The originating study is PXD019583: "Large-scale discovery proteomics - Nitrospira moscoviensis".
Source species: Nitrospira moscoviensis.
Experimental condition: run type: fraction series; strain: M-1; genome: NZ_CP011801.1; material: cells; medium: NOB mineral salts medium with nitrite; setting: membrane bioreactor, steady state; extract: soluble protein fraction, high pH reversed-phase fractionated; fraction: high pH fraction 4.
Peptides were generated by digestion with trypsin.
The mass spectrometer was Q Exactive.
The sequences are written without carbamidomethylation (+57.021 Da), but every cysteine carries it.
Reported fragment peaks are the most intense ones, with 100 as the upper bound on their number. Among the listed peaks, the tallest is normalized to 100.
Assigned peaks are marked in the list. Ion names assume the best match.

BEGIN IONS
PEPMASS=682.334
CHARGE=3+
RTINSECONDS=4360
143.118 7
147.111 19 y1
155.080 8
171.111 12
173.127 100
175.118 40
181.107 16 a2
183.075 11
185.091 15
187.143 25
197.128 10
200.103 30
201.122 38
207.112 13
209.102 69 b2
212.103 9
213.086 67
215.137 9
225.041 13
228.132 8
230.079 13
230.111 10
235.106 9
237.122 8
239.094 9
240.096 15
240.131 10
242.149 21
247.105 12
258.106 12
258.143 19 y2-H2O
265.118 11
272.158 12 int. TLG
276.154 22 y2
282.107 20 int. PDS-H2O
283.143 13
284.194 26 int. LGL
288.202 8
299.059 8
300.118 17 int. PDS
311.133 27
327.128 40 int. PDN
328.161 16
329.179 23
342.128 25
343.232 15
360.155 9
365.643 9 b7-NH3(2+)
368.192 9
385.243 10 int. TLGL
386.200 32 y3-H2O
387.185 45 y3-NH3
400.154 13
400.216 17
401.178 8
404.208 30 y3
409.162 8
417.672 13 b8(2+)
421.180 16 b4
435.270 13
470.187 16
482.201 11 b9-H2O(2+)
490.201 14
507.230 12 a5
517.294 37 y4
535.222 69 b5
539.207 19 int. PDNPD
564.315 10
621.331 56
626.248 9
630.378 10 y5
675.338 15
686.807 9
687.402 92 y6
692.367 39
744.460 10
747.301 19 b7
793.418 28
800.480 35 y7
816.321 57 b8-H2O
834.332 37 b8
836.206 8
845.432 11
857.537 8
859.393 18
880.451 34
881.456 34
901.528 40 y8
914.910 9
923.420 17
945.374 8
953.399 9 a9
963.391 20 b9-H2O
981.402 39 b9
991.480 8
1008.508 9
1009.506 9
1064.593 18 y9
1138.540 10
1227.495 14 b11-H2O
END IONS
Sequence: HAPDNPDSFYTLGLIQEK
How sure: secure
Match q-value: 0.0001
Source protein: Peptidase C14 caspase domain-containing protein (NITMOv2_3180, A0A0K2GFF4)
Location: 366-383
Organism: Nitrospira moscoviensis
Precursor neutral mass: 2043.980 Da